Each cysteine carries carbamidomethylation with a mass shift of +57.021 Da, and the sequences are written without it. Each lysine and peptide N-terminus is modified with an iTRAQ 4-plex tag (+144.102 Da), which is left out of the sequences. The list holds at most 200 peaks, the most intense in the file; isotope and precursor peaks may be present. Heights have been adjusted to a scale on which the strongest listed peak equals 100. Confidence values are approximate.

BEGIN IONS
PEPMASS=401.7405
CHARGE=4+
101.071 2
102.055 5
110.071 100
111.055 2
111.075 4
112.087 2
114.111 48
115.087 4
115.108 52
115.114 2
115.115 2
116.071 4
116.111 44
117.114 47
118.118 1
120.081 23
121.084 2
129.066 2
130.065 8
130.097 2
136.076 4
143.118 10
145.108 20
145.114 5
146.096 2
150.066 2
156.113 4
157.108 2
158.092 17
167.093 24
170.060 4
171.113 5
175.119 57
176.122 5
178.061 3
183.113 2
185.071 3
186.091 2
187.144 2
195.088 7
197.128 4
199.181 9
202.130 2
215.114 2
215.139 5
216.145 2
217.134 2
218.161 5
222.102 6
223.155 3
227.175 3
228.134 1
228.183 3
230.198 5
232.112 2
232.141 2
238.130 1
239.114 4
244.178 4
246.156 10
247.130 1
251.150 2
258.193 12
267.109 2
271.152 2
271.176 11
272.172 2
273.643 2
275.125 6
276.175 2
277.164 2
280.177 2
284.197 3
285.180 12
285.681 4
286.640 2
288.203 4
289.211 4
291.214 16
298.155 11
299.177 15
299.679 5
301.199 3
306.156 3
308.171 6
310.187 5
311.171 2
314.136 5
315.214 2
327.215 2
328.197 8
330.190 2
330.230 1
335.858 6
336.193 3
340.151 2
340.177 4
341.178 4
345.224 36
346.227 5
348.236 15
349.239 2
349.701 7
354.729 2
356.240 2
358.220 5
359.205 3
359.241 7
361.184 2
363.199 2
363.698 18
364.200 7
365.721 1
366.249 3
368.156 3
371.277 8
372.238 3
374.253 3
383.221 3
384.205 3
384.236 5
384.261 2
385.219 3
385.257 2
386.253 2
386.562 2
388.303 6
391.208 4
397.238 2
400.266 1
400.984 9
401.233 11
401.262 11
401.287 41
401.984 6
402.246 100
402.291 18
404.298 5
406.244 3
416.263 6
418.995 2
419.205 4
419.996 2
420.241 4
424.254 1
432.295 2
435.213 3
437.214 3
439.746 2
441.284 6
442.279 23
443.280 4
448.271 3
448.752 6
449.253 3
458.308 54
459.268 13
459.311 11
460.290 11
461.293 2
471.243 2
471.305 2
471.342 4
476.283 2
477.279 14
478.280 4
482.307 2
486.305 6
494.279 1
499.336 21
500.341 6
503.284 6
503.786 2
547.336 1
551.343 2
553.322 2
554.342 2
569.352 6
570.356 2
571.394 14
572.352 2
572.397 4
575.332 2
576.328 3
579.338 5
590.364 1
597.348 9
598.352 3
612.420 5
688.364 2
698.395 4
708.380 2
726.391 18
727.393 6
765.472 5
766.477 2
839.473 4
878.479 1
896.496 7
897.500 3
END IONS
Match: TLTHEIGHILGLR 0.99
Elemental formula: C69[13C]3H122N21[15N]O19; Calculated mass: 1602.9328 Da; Share of listed intensity explained: 58%; Bond coverage: 12 of 12; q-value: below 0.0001; Source protein: Archaemetzincin-2 (Amz2, Q400C8); Protein positions: 251-263; Observed mass: 1602.933 Da; Residues whose order the peaks leave open: none
Assigned peaks:
mz,ion
175.119,y1
288.203,y2
345.224,y3
458.308,y4
571.394,y5
354.729,y6²⁺
765.472,y7
246.156,b1
359.241,b2
460.290,b3
597.348,b4
299.177,b4²⁺
726.391,b5
363.698,b5²⁺
839.473,b6
420.241,b6²⁺
896.496,b7
448.752,b7²⁺
477.279,b12³⁺
157.108,y1-H2O
158.092,y1-NH3
271.176,y2-NH3
327.215,y3-H2O
328.197,y3-NH3
441.284,y4-NH3
442.279,b3-H2O
579.338,b4-H2O
708.380,b5-H2O
878.479,b7-H2O
439.746,b7-H2O²⁺
218.161,a1
432.295,a3
569.352,a4
698.395,a5
397.238,p-H2O⁴⁺
143.118,IG-CO internal
167.093,GH-CO internal
171.113,IG internal
187.144,LT-CO internal
195.088,GH internal
197.128,LT-H2O internal
199.181,IL-CO internal
215.139,LT internal
223.155,HI-CO internal
227.175,IL internal
239.114,TH internal
251.150,HI internal
267.109,HE internal
284.197,ILG internal
308.171,IGH internal
368.156,THE internal
437.214,HEIG internal
102.055,E immonium
110.071,H immonium
112.087,R-NH3 immonium
145.108,whole tag
114.111,reporter
115.108,reporter
115.114,reporter
115.115,reporter
116.111,reporter
117.114,reporter
111.075,H immonium+i
118.118,reporter+i
176.122,y1+i
299.679,b4²⁺+i
346.227,y3+i
364.200,b5²⁺+i
443.280,b3-H2O+i
449.253,b7²⁺+i
459.311,y4+i
461.293,b3+i
570.356,a4+i
572.397,y5+i
598.352,b4+i
727.393,b5+i
766.477,y7+i
897.500,b7+i

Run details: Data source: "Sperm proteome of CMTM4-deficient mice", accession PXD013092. The origin of the sample is Mus musculus. Sample details: material: sperm; itraq mix: Cmtm4 knockout and wild type. Protease: trypsin. For these measurements the instrument was Q Exactive.